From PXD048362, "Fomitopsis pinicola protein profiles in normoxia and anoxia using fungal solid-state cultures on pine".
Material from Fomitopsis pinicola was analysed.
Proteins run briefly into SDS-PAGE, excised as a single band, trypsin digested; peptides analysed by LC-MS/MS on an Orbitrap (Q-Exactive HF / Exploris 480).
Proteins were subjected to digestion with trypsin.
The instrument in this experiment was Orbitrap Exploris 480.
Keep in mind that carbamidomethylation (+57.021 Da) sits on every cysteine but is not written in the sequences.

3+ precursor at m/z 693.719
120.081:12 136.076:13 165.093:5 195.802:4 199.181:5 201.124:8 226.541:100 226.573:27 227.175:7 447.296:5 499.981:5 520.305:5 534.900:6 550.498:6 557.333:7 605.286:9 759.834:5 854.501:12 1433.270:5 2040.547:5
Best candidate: IITAAPEIEGVMPSIPELAK
Estimated confidence: 60%
Precursor neutral mass: 2078.135 Da
Fragment ions: y(5) = 557.333 | y(8) = 854.501 | b(2) = 227.175 | y(2)-NH3 = 201.124 | a(2) = 199.181